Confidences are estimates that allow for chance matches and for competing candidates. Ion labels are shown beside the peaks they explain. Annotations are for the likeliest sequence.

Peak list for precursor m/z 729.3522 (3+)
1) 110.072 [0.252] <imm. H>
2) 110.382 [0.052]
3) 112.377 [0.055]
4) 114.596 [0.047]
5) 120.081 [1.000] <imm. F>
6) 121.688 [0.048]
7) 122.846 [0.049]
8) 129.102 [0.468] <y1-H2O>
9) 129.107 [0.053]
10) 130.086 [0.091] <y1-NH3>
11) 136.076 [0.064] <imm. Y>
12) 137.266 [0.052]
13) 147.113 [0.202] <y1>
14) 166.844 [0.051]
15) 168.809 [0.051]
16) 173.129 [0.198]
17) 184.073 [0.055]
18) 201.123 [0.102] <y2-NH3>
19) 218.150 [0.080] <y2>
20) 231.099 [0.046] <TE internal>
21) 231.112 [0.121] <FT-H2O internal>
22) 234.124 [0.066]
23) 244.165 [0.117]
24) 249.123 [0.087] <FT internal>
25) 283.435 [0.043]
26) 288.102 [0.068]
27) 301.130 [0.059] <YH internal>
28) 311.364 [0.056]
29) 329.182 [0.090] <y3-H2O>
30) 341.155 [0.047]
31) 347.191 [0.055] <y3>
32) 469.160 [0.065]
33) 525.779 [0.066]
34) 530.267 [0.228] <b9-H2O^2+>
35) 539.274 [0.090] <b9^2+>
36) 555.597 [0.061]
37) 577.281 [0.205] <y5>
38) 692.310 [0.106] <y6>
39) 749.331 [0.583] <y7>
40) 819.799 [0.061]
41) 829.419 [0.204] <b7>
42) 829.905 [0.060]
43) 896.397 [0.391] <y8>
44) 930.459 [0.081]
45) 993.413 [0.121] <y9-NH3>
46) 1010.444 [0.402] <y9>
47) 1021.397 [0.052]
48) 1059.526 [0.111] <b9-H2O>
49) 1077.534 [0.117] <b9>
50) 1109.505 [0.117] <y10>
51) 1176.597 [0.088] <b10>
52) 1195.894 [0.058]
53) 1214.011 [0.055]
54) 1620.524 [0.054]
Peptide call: KLYHSEAFTVNFGDTEEAK, probability 0.99
Monoisotopic mass: 2185.0328 Da | Explained intensity: 76% | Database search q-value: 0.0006 | Protein: Alpha-1-antitrypsin (SERPINA1, P01009) | Residues: 160-178 | Protein's organism: Homo sapiens | Observed mass: 2185.035 Da

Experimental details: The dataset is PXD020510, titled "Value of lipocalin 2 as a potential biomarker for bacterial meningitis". Sample source (organism): Homo sapiens. Sample details: material: cerebrospinal fluid. Protease for the digest: trypsin. Spectrometer: Q Exactive HF.